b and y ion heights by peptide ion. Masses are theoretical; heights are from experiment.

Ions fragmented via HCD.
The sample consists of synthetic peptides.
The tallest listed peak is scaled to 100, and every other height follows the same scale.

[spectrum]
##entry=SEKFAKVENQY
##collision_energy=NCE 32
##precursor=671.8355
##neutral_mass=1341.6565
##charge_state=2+
Ion m/z  Abund  annotation
182.081  100  y1
217.082  91  b2
310.140  30  y2
345.177  25  b3
460.248  27  b8++
492.245  89  b4
517.269  19  b9++
563.282  66  b5
563.798  41  y9++
691.377  20  b6
780.389  39  y6
790.446  39  b7
851.426  62  y7
919.488  48  b8
998.494  81  y8
1033.531  39  b9

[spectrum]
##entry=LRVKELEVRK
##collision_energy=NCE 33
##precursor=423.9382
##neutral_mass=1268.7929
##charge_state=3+
Ion m/z  Abund  annotation
147.113  17  y1
201.645  3  y3++
249.182  5  b4++
270.192  33  b2
303.214  9  y2
313.703  46  b5++
322.708  15  y5++
369.261  16  b3
370.245  18  b6++
387.229  2  y6++
402.282  63  y3
451.277  3  y7++
497.356  52  b4
531.325  100  y4
578.862  6  y9++
626.398  48  b5
644.409  60  y5
739.482  2  b6
773.452  18  y6
868.525  4  b7

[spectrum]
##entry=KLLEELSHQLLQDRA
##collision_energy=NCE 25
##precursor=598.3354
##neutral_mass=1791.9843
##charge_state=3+
Ion m/z  Abund  annotation
242.186  10  b2
246.156  10  y2
301.666  2  y5++
355.270  4  b3
361.183  6  y3
422.238  9  y7++
475.769  19  b8++
489.242  20  y4
490.767  17  y8++
534.283  8  y9++
539.798  60  b9++
590.825  12  y10++
596.340  37  b10++
602.326  38  y5
613.356  3  b5
652.882  11  b11++
655.347  15  y11++
715.410  41  y6
716.912  3  b12++
719.868  29  y12++
726.440  3  b6
774.425  6  b13++
776.410  100  y13++
813.472  6  b7
832.952  87  y14++
843.468  18  y7
950.531  15  b8
980.527  4  y8
1067.559  3  y9

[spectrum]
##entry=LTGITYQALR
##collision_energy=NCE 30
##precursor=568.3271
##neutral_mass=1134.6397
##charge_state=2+
Ion m/z  Abund  annotation
175.119  5  y1
215.139  28  b2
272.160  16  b3
288.203  3  y2
359.240  7  y3
376.208  3  y6++
385.245  3  b4
486.292  1  b5
487.299  15  y4
511.785  3  y9++
650.362  30  y5
751.410  100  y6
864.494  11  y7
921.515  92  y8
1022.563  23  y9

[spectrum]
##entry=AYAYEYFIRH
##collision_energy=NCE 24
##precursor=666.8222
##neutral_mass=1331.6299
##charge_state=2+
Ion m/z  Abund  annotation
156.077  45  y1
235.108  100  b2
306.145  79  b3
312.178  33  y2
368.200  1  y5++
425.262  19  y3
432.722  4  y6++
469.208  9  b4
514.253  38  y7++
549.772  77  y8++
572.330  32  y4
589.287  3  b9++
598.251  11  b5
631.304  23  y9++
735.394  47  y5
761.314  4  b6
864.436  40  y6
908.383  3  b7
1021.467  1  b8
1027.500  36  y7
1098.537  39  y8
1177.568  17  b9